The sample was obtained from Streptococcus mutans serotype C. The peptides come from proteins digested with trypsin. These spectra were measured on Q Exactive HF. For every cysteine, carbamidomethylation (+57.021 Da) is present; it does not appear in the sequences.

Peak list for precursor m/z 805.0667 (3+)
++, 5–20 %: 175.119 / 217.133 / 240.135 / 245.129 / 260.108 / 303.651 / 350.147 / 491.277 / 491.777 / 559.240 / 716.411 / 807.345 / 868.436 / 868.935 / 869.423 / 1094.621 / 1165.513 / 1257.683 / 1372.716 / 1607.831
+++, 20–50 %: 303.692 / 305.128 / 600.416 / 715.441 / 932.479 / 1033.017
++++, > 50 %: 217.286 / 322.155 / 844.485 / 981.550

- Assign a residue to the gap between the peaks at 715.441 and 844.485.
  Gap 129.044: glutamate (E), residue mass 129.043.

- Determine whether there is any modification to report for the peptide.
  Nope.

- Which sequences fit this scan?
  - WYAEKEYADYLHEDLAIRK (secure, 99%)

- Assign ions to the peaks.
  y(5): 600.42
y(6): 715.44
y(7): 844.49
y(8): 981.55
y(8)(2+): 491.28
y(9): 1094.62
y(10): 1257.68
y(11): 1372.72
y(14)(2+): 868.44
y(15)(2+): 932.48
b(2): 350.15
a(2): 322.16
y(14)(2+) isotope: 868.94

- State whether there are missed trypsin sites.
  2 skipped, after K5 and R18.